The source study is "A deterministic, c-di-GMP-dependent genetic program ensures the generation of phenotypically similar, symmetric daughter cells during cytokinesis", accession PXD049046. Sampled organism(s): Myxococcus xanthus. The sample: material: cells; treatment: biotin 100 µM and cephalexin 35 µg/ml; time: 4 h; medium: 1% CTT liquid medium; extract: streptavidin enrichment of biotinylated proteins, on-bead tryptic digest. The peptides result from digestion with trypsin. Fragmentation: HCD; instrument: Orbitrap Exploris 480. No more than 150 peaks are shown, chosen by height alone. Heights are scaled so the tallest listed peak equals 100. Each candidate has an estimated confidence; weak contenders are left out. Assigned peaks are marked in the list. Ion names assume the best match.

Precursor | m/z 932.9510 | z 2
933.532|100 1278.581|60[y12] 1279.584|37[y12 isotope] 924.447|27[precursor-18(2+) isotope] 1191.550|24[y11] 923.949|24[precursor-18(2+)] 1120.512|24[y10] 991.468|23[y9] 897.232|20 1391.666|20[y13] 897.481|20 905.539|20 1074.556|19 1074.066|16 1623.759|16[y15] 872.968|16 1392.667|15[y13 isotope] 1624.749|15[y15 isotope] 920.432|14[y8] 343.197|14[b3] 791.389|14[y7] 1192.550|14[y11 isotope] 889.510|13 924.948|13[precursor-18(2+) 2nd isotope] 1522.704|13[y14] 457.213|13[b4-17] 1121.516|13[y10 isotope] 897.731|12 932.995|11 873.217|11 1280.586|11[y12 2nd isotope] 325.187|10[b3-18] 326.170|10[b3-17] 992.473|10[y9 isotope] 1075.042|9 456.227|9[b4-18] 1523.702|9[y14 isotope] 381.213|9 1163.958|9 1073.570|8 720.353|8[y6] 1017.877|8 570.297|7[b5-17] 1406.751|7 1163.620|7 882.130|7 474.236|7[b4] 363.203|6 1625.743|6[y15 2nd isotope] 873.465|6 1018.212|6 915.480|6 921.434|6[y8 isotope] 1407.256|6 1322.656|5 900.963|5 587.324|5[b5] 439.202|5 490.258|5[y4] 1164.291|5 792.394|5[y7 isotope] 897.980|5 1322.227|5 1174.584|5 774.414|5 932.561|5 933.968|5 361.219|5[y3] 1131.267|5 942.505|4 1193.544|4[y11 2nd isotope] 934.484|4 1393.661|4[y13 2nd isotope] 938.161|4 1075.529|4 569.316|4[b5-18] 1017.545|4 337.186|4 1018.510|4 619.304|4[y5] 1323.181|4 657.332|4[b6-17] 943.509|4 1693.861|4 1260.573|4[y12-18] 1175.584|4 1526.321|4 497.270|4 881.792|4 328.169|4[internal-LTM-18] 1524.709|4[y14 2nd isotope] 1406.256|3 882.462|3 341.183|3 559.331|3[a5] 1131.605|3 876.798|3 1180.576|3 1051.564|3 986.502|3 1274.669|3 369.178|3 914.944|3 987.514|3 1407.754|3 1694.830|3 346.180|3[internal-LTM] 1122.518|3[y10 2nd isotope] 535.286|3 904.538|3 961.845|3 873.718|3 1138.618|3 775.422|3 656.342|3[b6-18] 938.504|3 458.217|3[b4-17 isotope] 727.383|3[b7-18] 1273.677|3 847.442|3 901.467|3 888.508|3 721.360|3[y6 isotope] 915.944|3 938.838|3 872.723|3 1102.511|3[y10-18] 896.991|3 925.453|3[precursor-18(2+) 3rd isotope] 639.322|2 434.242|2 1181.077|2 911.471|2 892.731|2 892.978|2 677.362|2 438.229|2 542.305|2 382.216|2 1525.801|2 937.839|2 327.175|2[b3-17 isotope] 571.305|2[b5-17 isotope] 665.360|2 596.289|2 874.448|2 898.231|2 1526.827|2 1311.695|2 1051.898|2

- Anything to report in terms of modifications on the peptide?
  None.

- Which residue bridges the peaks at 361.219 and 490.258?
  It works out to 129.039, which fits glutamate (E) (residue mass 129.043).

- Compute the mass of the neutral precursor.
  It comes to 1863.887 Da, via (m/z − 1.00728) × 2.

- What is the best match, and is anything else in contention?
  QLTMLSAEAEATEESVR [confident, 99%]

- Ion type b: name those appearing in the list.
  b3, b4 and b5.

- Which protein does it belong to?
  Uncharacterized protein (HNV28_16240, A0A7Y4MRR7), residues 228 to 244; the same sequence is also encoded elsewhere (other genes: 1).